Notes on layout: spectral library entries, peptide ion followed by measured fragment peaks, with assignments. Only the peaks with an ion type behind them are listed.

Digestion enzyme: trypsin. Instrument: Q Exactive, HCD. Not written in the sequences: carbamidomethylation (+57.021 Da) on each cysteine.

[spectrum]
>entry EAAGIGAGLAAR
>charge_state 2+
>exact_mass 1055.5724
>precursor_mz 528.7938
Mass | Abundance % | Ion
129.066 | 2 | internal-AG
143.118 | 12 | internal-GI-CO
158.092 | 3 | y1-NH3
171.112 | 6 | internal-GI
173.092 | 15 | a2
175.119 | 16 | y1
183.076 | 7 | b2-H2O
200.103 | 2 | internal-AAG
201.087 | 13 | b2
229.129 | 3 | y2-NH3
242.150 | 4 | internal-AGI
246.157 | 3 | y2
254.113 | 20 | b3-H2O
272.123 | 3 | b3
299.171 | 2 | internal-AGIG
300.165 | 3 | y3-NH3
311.134 | 18 | b4-H2O
317.192 | 3 | y3
329.144 | 8 | b4
424.219 | 2 | b5-H2O
430.276 | 4 | y4
481.239 | 3 | b6-H2O
487.296 | 16 | y5
558.335 | 14 | y6
598.331 | 3 | y7-NH3
615.356 | 100 | y7
728.438 | 11 | y8
785.461 | 23 | y9
856.499 | 15 | y10
Certainty: 0.99

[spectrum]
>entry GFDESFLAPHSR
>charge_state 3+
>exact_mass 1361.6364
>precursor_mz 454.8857
Mass | Abundance % | Ion
110.071 | 10 | H immonium
120.081 | 100 | F immonium
175.119 | 14 | y1
177.102 | 70 | a2
205.097 | 9 | b2
248.635 | 11 | y4²⁺
262.151 | 6 | y2
282.180 | 16 | internal-LAP
314.098 | 11 | internal-DES-H2O
332.108 | 7 | internal-DES
496.261 | 49 | y4
914.484 | 10 | y8
Certainty: 0.99

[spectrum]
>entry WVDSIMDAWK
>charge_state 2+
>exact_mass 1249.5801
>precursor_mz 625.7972
Mass | Abundance % | Ion
129.102 | 13 | y1-H2O
130.086 | 8 | y1-NH3
147.112 | 19 | y1
159.091 | 89 | W immonium
173.128 | 6 | internal-SI-CO
201.123 | 7 | internal-SI
247.074 | 4 | internal-MD
258.160 | 100 | a2
286.154 | 10 | b2
298.141 | 8 | internal-DSI-H2O
316.149 | 9 | internal-DSI
318.110 | 9 | internal-MDA
333.191 | 28 | y2
373.150 | 3 | internal-DAW
404.228 | 24 | y3
519.255 | 16 | y4
650.297 | 19 | y5
763.371 | 6 | y6
850.412 | 14 | y7
918.411 | 3 | b8
965.441 | 43 | y8
1046.490 | 3 | y9-H2O
1064.500 | 13 | y9
Certainty: 0.99

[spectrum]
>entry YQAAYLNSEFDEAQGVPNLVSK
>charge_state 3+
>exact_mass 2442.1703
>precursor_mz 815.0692
Mass | Abundance % | Ion
120.081 | 33 | F immonium
129.102 | 14 | y1-H2O
130.086 | 13 | y1-NH3
136.076 | 48 | Y immonium
147.113 | 19 | y1
199.071 | 4 | internal-SE-H2O
200.102 | 10 | internal-QA
202.082 | 9 | internal-NS
212.102 | 25 | internal-PN
217.082 | 9 | internal-SE
234.144 | 24 | y2
245.076 | 13 | internal-DE
263.102 | 7 | internal-FD
275.102 | 7 | b2-NH3
285.155 | 5 | internal-QGV
292.128 | 33 | b2
306.143 | 10 | internal-AAY
325.186 | 38 | internal-PNL
329.200 | 7 | y6²⁺
331.124 | 5 | internal-NSE
333.213 | 12 | y3
363.165 | 20 | b3
392.144 | 10 | internal-EFD
417.175 | 11 | b4-NH3
424.256 | 18 | internal-VPNL
434.202 | 12 | b4
446.300 | 4 | y4
462.269 | 5 | y9-H2O²⁺
597.262 | 13 | b5
640.365 | 4 | y6-NH3
657.392 | 100 | y6
693.322 | 5 | b6-NH3
710.347 | 8 | b6
756.456 | 11 | y7
924.511 | 13 | y9-NH3
941.534 | 7 | y9
1012.561 | 12 | y10
1302.546 | 5 | b11
Certainty: 0.99

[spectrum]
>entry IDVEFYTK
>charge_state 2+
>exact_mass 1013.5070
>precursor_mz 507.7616
Mass | Abundance % | Ion
120.081 | 100 | F immonium
129.102 | 71 | y1-H2O
130.086 | 35 | y1-NH3
136.075 | 54 | Y immonium
147.112 | 71 | y1
201.123 | 69 | a2
229.118 | 91 | b2
230.150 | 21 | y2-H2O
248.160 | 57 | y2
411.224 | 52 | y3
558.292 | 33 | y4
687.335 | 40 | y5
786.405 | 40 | y6
901.428 | 53 | y7
Certainty: 0.99